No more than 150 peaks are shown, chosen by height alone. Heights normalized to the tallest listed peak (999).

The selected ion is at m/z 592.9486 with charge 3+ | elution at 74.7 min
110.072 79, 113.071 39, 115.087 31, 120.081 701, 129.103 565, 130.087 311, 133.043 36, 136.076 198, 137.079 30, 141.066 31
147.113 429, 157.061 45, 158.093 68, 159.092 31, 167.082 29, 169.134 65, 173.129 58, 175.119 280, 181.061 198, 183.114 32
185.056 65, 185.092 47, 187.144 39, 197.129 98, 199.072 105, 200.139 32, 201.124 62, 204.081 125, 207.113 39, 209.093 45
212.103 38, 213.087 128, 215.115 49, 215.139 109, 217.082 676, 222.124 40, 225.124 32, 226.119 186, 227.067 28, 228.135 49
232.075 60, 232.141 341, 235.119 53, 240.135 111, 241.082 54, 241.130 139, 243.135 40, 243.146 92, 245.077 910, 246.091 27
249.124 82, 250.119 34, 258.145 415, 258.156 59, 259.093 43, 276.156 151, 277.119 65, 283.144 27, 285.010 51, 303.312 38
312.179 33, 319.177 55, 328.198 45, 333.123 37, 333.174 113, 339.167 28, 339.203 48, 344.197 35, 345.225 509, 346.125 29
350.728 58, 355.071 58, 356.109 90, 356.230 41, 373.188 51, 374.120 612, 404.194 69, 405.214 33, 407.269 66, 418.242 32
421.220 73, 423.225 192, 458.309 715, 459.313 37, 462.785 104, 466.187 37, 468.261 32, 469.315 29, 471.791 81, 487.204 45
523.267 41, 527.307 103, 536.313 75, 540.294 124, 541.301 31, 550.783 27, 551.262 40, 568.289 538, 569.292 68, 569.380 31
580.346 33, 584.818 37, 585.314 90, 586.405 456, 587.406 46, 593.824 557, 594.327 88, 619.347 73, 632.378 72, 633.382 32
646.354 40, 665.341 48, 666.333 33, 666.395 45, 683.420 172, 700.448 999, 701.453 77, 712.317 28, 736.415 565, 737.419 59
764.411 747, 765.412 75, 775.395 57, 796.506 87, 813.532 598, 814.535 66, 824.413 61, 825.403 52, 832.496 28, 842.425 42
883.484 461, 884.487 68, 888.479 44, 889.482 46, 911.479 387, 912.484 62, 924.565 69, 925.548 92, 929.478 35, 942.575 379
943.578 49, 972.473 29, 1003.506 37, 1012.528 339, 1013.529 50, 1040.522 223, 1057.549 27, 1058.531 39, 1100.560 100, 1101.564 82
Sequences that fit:
- C[+57.0215]AMNSLPDIEEVKDR: 90%
Chemical formula: C72H121N21O27S2; Explained intensity: 5%; Bonds covered: 8 of 14; Source protein: Interferon regulatory factor 2 (Irf2, P23906); Position in protein: 83-97; Order not shown by the fragments: C1-A2, M3-L6, E11-V12, K13-D14
Peak identities: a1 (133.04), y1-NH3 (158.09), y1 (175.12), a2 (204.08), b2 (232.08), y3 (418.24), y9^2 (550.78), y5 (646.35), y6 (775.40), y7 (888.48), y7 isotope (889.48), y8 (1003.51), y9 (1100.56), y9 isotope (1101.56)

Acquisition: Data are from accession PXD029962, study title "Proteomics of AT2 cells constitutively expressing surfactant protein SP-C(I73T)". Sample from Mus musculus. The sample: strain: C57BL/6J; material: isolated lung alveolar type 2 cells; genotype: wild type (WT/CreERT). Enzyme used for proteolysis: trypsin. Run on Q Exactive HF, fragmented with HCD.